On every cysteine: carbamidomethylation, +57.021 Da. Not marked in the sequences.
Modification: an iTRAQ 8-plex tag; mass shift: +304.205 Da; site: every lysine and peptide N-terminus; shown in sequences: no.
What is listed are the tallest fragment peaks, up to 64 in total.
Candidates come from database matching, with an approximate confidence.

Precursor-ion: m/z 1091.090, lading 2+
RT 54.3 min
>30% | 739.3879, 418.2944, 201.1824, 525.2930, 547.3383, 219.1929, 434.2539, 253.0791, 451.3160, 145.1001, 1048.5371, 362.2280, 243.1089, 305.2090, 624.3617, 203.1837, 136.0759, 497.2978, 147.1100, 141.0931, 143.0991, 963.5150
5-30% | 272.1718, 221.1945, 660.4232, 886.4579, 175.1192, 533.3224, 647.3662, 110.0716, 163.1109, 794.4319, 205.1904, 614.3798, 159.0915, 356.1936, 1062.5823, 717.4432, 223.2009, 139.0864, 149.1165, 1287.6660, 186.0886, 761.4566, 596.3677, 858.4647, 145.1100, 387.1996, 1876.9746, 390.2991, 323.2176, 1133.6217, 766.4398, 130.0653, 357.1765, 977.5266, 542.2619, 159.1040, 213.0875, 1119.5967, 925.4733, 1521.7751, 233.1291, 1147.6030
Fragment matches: 136.08 is immonium Y, 357.18 is DVAA internal, 390.30 is a1, 418.29 is b1, 451.32 is y1, 547.34 is b2, 596.37 is y2-H2O, 614.38 is y2, 660.42 is b3, 717.44 is b4, 761.46 is y3, 963.52 is b6, 977.53 is y5, 1062.58 is b7, 1119.60 is y7, 1133.62 is b8, 1521.78 is y11
Suggested sequence: IEIGMDVAASEFYK (99%)
Theoretical neutral mass: 2180.1649 Da
Share of listed intensity explained: 24%
Bonds covered: 11 of 13
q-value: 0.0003
Neutral mass: 2180.165 Da

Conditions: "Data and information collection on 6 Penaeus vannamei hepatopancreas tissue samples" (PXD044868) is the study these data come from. Sample species: Penaeus vannamei. Sample conditions: material: hepatopancreas; treatment: white spot syndrome virus infection; time: 12 h post infection. Digested with trypsin. Spectrometer: Q Exactive HF.